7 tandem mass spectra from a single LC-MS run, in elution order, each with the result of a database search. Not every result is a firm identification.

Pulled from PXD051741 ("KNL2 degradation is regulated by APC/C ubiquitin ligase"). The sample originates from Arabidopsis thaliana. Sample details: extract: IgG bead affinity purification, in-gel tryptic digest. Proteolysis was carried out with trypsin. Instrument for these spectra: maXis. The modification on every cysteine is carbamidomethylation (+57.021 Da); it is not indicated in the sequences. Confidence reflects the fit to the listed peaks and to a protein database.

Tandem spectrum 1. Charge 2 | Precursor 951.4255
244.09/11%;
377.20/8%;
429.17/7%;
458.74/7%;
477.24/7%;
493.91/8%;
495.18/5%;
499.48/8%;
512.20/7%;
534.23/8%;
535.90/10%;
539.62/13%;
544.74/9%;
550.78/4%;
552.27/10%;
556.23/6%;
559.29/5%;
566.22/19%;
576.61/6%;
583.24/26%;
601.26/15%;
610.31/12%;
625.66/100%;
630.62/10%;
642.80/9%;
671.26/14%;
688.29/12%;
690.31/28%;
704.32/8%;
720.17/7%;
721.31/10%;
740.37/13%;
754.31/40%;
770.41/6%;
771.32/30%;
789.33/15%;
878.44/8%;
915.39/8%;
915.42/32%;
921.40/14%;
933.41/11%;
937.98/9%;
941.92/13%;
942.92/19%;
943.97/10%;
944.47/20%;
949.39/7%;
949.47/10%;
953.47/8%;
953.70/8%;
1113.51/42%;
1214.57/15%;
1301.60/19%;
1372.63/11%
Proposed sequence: NENATASTPTPGASPDSER - fairly high, 90%
Molecular formula: C75H120N24O34
Bond coverage: 8 of 18
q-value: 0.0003
Ion assignments:
244.09/11% (b2);
377.20/8% (unassigned);
429.17/7% (b4);
458.74/7% (unassigned);
477.24/7% (unassigned);
493.91/8% (unassigned);
495.18/5% (unassigned);
499.48/8% (unassigned);
512.20/7% (b5-H2O);
534.23/8% (unassigned);
535.90/10% (unassigned);
539.62/13% (unassigned);
544.74/9% (unassigned);
550.78/4% (unassigned);
552.27/10% (unassigned);
556.23/6% (unassigned);
559.29/5% (unassigned);
566.22/19% (unassigned);
576.61/6% (unassigned);
583.24/26% (b6-H2O);
601.26/15% (b6);
610.31/12% (unassigned);
625.66/100% (unassigned);
630.62/10% (unassigned);
642.80/9% (unassigned);
671.26/14% (b7-NH3);
688.29/12% (b7);
690.31/28% (y6);
704.32/8% (unassigned);
720.17/7% (unassigned);
721.31/10% (unassigned);
740.37/13% (unassigned);
754.31/40% (unassigned);
770.41/6% (unassigned);
771.32/30% (b8-H2O);
789.33/15% (b8);
878.44/8% (unassigned);
915.39/8% (unassigned);
915.42/32% (y9);
921.40/14% (unassigned);
933.41/11% (unassigned);
937.98/9% (unassigned);
941.92/13% (unassigned);
942.92/19% (p-NH3++);
943.97/10% (unassigned);
944.47/20% (unassigned);
949.39/7% (unassigned);
949.47/10% (unassigned);
953.47/8% (unassigned);
953.70/8% (unassigned);
1113.51/42% (y11);
1214.57/15% (y12);
1301.60/19% (y13);
1372.63/11% (y14)

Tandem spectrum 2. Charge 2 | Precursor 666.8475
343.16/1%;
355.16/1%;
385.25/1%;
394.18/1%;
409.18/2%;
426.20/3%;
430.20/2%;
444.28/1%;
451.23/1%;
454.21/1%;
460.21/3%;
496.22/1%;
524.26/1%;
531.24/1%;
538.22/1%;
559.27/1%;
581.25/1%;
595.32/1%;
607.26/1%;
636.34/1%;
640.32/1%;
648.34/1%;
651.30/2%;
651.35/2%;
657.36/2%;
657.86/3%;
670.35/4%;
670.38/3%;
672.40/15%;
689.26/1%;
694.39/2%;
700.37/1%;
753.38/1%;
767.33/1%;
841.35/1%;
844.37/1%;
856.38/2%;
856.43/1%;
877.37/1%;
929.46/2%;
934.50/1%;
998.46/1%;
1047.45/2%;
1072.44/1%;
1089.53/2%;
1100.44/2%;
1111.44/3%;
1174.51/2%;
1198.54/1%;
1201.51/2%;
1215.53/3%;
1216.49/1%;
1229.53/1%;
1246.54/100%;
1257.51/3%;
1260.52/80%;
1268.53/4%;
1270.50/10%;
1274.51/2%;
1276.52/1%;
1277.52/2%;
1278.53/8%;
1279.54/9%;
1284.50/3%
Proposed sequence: (-17.03)-QVSGANVVVHDPK - fairly high, 90%
Molecular formula: C58H93N17O19
Bond coverage: 5 of 12
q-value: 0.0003
Ion assignments:
343.16/1% (unassigned);
355.16/1% (b4);
385.25/1% (unassigned);
394.18/1% (unassigned);
409.18/2% (unassigned);
426.20/3% (b5);
430.20/2% (unassigned);
444.28/1% (unassigned);
451.23/1% (unassigned);
454.21/1% (unassigned);
460.21/3% (unassigned);
496.22/1% (unassigned);
524.26/1% (unassigned);
531.24/1% (unassigned);
538.22/1% (unassigned);
559.27/1% (unassigned);
581.25/1% (unassigned);
595.32/1% (y5);
607.26/1% (unassigned);
636.34/1% (unassigned);
640.32/1% (unassigned);
648.34/1% (unassigned);
651.30/2% (unassigned);
651.35/2% (unassigned);
657.36/2% (unassigned);
657.86/3% (unassigned);
670.35/4% (unassigned);
670.38/3% (unassigned);
672.40/15% (unassigned);
689.26/1% (unassigned);
694.39/2% (y6);
700.37/1% (unassigned);
753.38/1% (unassigned);
767.33/1% (unassigned);
841.35/1% (unassigned);
844.37/1% (unassigned);
856.38/2% (unassigned);
856.43/1% (unassigned);
877.37/1% (unassigned);
929.46/2% (unassigned);
934.50/1% (unassigned);
998.46/1% (unassigned);
1047.45/2% (unassigned);
1072.44/1% (unassigned);
1089.53/2% (b11);
1100.44/2% (unassigned);
1111.44/3% (unassigned);
1174.51/2% (unassigned);
1198.54/1% (unassigned);
1201.51/2% (unassigned);
1215.53/3% (unassigned);
1216.49/1% (unassigned);
1229.53/1% (unassigned);
1246.54/100% (unassigned);
1257.51/3% (unassigned);
1260.52/80% (unassigned);
1268.53/4% (unassigned);
1270.50/10% (unassigned);
1274.51/2% (unassigned);
1276.52/1% (unassigned);
1277.52/2% (unassigned);
1278.53/8% (unassigned);
1279.54/9% (unassigned);
1284.50/3% (unassigned)

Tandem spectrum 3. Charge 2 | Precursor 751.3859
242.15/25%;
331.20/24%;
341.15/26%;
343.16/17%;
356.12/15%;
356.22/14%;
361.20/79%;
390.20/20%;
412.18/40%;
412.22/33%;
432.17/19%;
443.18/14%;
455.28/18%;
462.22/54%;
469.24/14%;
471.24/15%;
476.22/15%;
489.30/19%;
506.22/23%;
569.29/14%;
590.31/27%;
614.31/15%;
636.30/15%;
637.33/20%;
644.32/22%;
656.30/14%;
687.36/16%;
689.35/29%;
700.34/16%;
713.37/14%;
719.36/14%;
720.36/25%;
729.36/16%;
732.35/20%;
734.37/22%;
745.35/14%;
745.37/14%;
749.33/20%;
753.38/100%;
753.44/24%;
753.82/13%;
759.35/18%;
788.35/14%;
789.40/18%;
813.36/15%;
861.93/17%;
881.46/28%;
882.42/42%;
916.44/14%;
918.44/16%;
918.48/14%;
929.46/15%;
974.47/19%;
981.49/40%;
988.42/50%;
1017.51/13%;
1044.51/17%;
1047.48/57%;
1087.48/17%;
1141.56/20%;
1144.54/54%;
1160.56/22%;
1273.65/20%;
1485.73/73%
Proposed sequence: EVLLEEQGKDWR - high, 98%
Molecular formula: C66H104N18O22
Bond coverage: 7 of 11
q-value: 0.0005
Ion assignments:
242.15/25% (unassigned);
331.20/24% (unassigned);
341.15/26% (unassigned);
343.16/17% (unassigned);
356.12/15% (unassigned);
356.22/14% (unassigned);
361.20/79% (y2);
390.20/20% (unassigned);
412.18/40% (unassigned);
412.22/33% (unassigned);
432.17/19% (unassigned);
443.18/14% (unassigned);
455.28/18% (unassigned);
462.22/54% (unassigned);
469.24/14% (unassigned);
471.24/15% (unassigned);
476.22/15% (y3);
489.30/19% (unassigned);
506.22/23% (unassigned);
569.29/14% (unassigned);
590.31/27% (unassigned);
614.31/15% (unassigned);
636.30/15% (unassigned);
637.33/20% (y10++);
644.32/22% (y5-NH3);
656.30/14% (unassigned);
687.36/16% (unassigned);
689.35/29% (unassigned);
700.34/16% (unassigned);
713.37/14% (b6);
719.36/14% (unassigned);
720.36/25% (unassigned);
729.36/16% (unassigned);
732.35/20% (unassigned);
734.37/22% (unassigned);
745.35/14% (unassigned);
745.37/14% (unassigned);
749.33/20% (unassigned);
753.38/100% (unassigned);
753.44/24% (unassigned);
753.82/13% (unassigned);
759.35/18% (unassigned);
788.35/14% (unassigned);
789.40/18% (y6);
813.36/15% (unassigned);
861.93/17% (unassigned);
881.46/28% (unassigned);
882.42/42% (unassigned);
916.44/14% (unassigned);
918.44/16% (y7);
918.48/14% (unassigned);
929.46/15% (unassigned);
974.47/19% (unassigned);
981.49/40% (unassigned);
988.42/50% (unassigned);
1017.51/13% (unassigned);
1044.51/17% (unassigned);
1047.48/57% (y8);
1087.48/17% (unassigned);
1141.56/20% (b10);
1144.54/54% (unassigned);
1160.56/22% (y9);
1273.65/20% (y10);
1485.73/73% (unassigned)

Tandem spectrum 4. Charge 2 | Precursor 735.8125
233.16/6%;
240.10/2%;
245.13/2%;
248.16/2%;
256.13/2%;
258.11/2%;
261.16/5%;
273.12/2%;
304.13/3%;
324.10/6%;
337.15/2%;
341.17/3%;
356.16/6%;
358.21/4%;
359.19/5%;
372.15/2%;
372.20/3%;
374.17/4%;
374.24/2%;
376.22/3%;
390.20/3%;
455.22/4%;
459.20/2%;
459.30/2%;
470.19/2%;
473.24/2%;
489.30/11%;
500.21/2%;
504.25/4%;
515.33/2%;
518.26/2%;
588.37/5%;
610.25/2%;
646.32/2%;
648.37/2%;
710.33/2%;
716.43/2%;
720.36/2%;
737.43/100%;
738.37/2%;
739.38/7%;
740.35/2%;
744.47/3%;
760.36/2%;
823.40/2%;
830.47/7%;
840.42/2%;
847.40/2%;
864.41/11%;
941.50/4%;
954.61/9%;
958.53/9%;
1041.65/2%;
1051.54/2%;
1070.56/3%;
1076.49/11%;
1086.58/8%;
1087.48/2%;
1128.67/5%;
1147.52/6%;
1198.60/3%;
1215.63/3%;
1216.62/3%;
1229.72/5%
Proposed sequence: YCAPDPEQDFTK - fairly high, 90%
Molecular formula: C64H91N15O23S
Bond coverage: 4 of 11
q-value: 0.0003
Ion assignments:
233.16/6% (unassigned);
240.10/2% (unassigned);
245.13/2% (unassigned);
248.16/2% (y2);
256.13/2% (unassigned);
258.11/2% (unassigned);
261.16/5% (unassigned);
273.12/2% (unassigned);
304.13/3% (unassigned);
324.10/6% (b2);
337.15/2% (unassigned);
341.17/3% (unassigned);
356.16/6% (unassigned);
358.21/4% (unassigned);
359.19/5% (unassigned);
372.15/2% (unassigned);
372.20/3% (unassigned);
374.17/4% (unassigned);
374.24/2% (unassigned);
376.22/3% (unassigned);
390.20/3% (unassigned);
455.22/4% (unassigned);
459.20/2% (unassigned);
459.30/2% (unassigned);
470.19/2% (unassigned);
473.24/2% (unassigned);
489.30/11% (unassigned);
500.21/2% (unassigned);
504.25/4% (unassigned);
515.33/2% (unassigned);
518.26/2% (unassigned);
588.37/5% (unassigned);
610.25/2% (unassigned);
646.32/2% (unassigned);
648.37/2% (unassigned);
710.33/2% (unassigned);
716.43/2% (unassigned);
720.36/2% (unassigned);
737.43/100% (unassigned);
738.37/2% (unassigned);
739.38/7% (unassigned);
740.35/2% (unassigned);
744.47/3% (unassigned);
760.36/2% (unassigned);
823.40/2% (unassigned);
830.47/7% (unassigned);
840.42/2% (unassigned);
847.40/2% (unassigned);
864.41/11% (y7);
941.50/4% (unassigned);
954.61/9% (unassigned);
958.53/9% (unassigned);
1041.65/2% (unassigned);
1051.54/2% (unassigned);
1070.56/3% (unassigned);
1076.49/11% (y9);
1086.58/8% (unassigned);
1087.48/2% (unassigned);
1128.67/5% (unassigned);
1147.52/6% (y10);
1198.60/3% (unassigned);
1215.63/3% (unassigned);
1216.62/3% (unassigned);
1229.72/5% (unassigned)

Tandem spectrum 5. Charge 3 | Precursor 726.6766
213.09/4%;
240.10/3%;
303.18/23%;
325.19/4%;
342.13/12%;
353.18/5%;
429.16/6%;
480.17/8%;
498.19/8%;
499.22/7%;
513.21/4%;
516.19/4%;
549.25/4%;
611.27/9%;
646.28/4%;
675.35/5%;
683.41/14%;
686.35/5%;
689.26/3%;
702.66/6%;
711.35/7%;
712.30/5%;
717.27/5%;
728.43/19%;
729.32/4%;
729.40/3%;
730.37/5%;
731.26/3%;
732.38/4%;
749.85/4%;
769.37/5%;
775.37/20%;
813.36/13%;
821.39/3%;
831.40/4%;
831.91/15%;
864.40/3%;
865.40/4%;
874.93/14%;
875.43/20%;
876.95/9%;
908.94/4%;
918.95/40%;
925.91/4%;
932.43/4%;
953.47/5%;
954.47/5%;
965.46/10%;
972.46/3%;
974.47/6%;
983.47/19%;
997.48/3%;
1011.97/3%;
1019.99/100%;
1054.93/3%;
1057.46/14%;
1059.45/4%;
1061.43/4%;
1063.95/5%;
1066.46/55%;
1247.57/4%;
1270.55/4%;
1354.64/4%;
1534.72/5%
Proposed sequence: DPESSIQFVENRPFNDQR - fairly high, 90%
Molecular formula: C93H140N28O33
Bond coverage: 7 of 17
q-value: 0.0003
Ion assignments:
213.09/4% (b2);
240.10/3% (unassigned);
303.18/23% (y2);
325.19/4% (unassigned);
342.13/12% (b3);
353.18/5% (unassigned);
429.16/6% (b4);
480.17/8% (unassigned);
498.19/8% (b5-H2O);
499.22/7% (unassigned);
513.21/4% (unassigned);
516.19/4% (b5);
549.25/4% (unassigned);
611.27/9% (b6-H2O);
646.28/4% (unassigned);
675.35/5% (unassigned);
683.41/14% (unassigned);
686.35/5% (unassigned);
689.26/3% (unassigned);
702.66/6% (unassigned);
711.35/7% (y11++);
712.30/5% (unassigned);
717.27/5% (unassigned);
728.43/19% (unassigned);
729.32/4% (unassigned);
729.40/3% (unassigned);
730.37/5% (unassigned);
731.26/3% (unassigned);
732.38/4% (unassigned);
749.85/4% (unassigned);
769.37/5% (unassigned);
775.37/20% (y12++);
813.36/13% (unassigned);
821.39/3% (unassigned);
831.40/4% (unassigned);
831.91/15% (y13++);
864.40/3% (unassigned);
865.40/4% (unassigned);
874.93/14% (unassigned);
875.43/20% (y14++);
876.95/9% (unassigned);
908.94/4% (unassigned);
918.95/40% (y15++);
925.91/4% (unassigned);
932.43/4% (unassigned);
953.47/5% (unassigned);
954.47/5% (unassigned);
965.46/10% (unassigned);
972.46/3% (unassigned);
974.47/6% (y16-H2O++);
983.47/19% (y16++);
997.48/3% (unassigned);
1011.97/3% (unassigned);
1019.99/100% (unassigned);
1054.93/3% (unassigned);
1057.46/14% (unassigned);
1059.45/4% (unassigned);
1061.43/4% (unassigned);
1063.95/5% (unassigned);
1066.46/55% (unassigned);
1247.57/4% (unassigned);
1270.55/4% (unassigned);
1354.64/4% (unassigned);
1534.72/5% (unassigned)

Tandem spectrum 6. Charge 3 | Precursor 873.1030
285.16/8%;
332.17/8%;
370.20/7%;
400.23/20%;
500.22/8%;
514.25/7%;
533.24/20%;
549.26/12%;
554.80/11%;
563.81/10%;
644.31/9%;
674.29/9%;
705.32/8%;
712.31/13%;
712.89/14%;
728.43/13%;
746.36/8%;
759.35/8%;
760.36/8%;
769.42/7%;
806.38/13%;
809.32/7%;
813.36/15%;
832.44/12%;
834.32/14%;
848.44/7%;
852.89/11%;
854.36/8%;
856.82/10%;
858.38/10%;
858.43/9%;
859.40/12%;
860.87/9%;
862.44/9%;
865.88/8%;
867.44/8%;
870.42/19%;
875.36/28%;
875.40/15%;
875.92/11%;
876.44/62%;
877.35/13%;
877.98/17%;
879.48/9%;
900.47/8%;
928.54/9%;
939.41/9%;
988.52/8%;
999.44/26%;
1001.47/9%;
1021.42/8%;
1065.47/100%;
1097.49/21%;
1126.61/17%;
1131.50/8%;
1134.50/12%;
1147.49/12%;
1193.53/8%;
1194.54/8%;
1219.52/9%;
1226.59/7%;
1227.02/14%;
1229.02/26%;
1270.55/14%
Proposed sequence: VPSVLTSQNTVGQLQPNSGM(+15.99)YPAGR - low, 60%
Ion assignments:
285.16/8% (int VGQ);
332.17/8% (unassigned);
370.20/7% (int QLQ);
400.23/20% (y4);
500.22/8% (unassigned);
514.25/7% (unassigned);
533.24/20% (y10++);
549.26/12% (unassigned);
554.80/11% (unassigned);
563.81/10% (unassigned);
644.31/9% (unassigned);
674.29/9% (unassigned);
705.32/8% (unassigned);
712.31/13% (unassigned);
712.89/14% (unassigned);
728.43/13% (unassigned);
746.36/8% (y14++);
759.35/8% (unassigned);
760.36/8% (unassigned);
769.42/7% (unassigned);
806.38/13% (unassigned);
809.32/7% (unassigned);
813.36/15% (unassigned);
832.44/12% (unassigned);
834.32/14% (unassigned);
848.44/7% (unassigned);
852.89/11% (unassigned);
854.36/8% (unassigned);
856.82/10% (unassigned);
858.38/10% (unassigned);
858.43/9% (unassigned);
859.40/12% (unassigned);
860.87/9% (unassigned);
862.44/9% (unassigned);
865.88/8% (unassigned);
867.44/8% (unassigned);
870.42/19% (unassigned);
875.36/28% (unassigned);
875.40/15% (unassigned);
875.92/11% (unassigned);
876.44/62% (unassigned);
877.35/13% (unassigned);
877.98/17% (unassigned);
879.48/9% (unassigned);
900.47/8% (unassigned);
928.54/9% (unassigned);
939.41/9% (unassigned);
988.52/8% (unassigned);
999.44/26% (unassigned);
1001.47/9% (y10-CH4SO);
1021.42/8% (unassigned);
1065.47/100% (y10);
1097.49/21% (unassigned);
1126.61/17% (b11);
1131.50/8% (unassigned);
1134.50/12% (unassigned);
1147.49/12% (unassigned);
1193.53/8% (y11);
1194.54/8% (y11 isotope);
1219.52/9% (unassigned);
1226.59/7% (unassigned);
1227.02/14% (unassigned);
1229.02/26% (unassigned);
1270.55/14% (unassigned)

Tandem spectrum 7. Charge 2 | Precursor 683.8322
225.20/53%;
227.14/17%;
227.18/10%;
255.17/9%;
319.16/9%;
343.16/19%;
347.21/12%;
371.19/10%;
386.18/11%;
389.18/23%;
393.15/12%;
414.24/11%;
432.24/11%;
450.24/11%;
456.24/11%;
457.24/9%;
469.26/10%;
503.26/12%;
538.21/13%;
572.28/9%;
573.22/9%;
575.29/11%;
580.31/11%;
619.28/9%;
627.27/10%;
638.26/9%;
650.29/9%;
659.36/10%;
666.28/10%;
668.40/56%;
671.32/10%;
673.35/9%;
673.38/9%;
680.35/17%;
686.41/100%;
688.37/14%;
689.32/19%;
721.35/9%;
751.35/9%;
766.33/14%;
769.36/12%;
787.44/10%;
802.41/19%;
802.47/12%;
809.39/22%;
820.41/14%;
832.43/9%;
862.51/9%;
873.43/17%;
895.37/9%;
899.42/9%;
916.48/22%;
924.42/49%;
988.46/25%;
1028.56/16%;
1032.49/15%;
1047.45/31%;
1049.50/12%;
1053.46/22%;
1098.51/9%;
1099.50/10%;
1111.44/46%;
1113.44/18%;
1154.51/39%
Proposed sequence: VLTEDEFWATR - fairly high, 90%
Molecular formula: C62H91N15O20
Bond coverage: 6 of 10
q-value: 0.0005
Ion assignments:
225.20/53% (unassigned);
227.14/17% (unassigned);
227.18/10% (unassigned);
255.17/9% (unassigned);
319.16/9% (unassigned);
343.16/19% (unassigned);
347.21/12% (y3);
371.19/10% (unassigned);
386.18/11% (unassigned);
389.18/23% (unassigned);
393.15/12% (unassigned);
414.24/11% (unassigned);
432.24/11% (unassigned);
450.24/11% (unassigned);
456.24/11% (unassigned);
457.24/9% (unassigned);
469.26/10% (unassigned);
503.26/12% (unassigned);
538.21/13% (unassigned);
572.28/9% (unassigned);
573.22/9% (unassigned);
575.29/11% (unassigned);
580.31/11% (unassigned);
619.28/9% (unassigned);
627.27/10% (unassigned);
638.26/9% (unassigned);
650.29/9% (unassigned);
659.36/10% (unassigned);
666.28/10% (unassigned);
668.40/56% (unassigned);
671.32/10% (unassigned);
673.35/9% (unassigned);
673.38/9% (unassigned);
680.35/17% (y5);
686.41/100% (unassigned);
688.37/14% (unassigned);
689.32/19% (unassigned);
721.35/9% (unassigned);
751.35/9% (unassigned);
766.33/14% (unassigned);
769.36/12% (unassigned);
787.44/10% (unassigned);
802.41/19% (unassigned);
802.47/12% (unassigned);
809.39/22% (y6);
820.41/14% (unassigned);
832.43/9% (unassigned);
862.51/9% (unassigned);
873.43/17% (unassigned);
895.37/9% (unassigned);
899.42/9% (unassigned);
916.48/22% (unassigned);
924.42/49% (y7);
988.46/25% (unassigned);
1028.56/16% (unassigned);
1032.49/15% (unassigned);
1047.45/31% (unassigned);
1049.50/12% (unassigned);
1053.46/22% (y8);
1098.51/9% (unassigned);
1099.50/10% (unassigned);
1111.44/46% (unassigned);
1113.44/18% (unassigned);
1154.51/39% (y9)